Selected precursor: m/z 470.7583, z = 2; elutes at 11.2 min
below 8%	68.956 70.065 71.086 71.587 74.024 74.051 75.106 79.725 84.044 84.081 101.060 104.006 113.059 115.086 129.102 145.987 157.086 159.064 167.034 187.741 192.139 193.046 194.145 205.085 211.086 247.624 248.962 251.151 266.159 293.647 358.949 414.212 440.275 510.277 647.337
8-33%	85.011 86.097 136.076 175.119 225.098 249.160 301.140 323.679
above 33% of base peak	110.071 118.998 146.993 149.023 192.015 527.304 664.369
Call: YLHSHKR [very likely]
Chemical formula: C42H65N15O10
Monoisotopic mass: 939.5039 Da
Explained intensity: 40%
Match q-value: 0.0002
Stretches of unproven order: Y1-L2, H5-K6
Peak assignments: 175.119 y1, 440.275 y3, 527.304 y4, 664.369 y5, 414.212 b3, 510.277 y4-NH3, 647.337 y5-NH3, 323.679 y5-H2O(2+), 249.160 a2, 84.081 K-NH3 immonium, 86.097 L/I immonium, 110.071 H immonium, 136.076 Y immonium

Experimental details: Sample organism: Schistosoma mansoni. Recorded for this sample: material: male posterior third (back end); time: adult, 45 days after mouse infection; sex: male. Proteolysis: trypsin.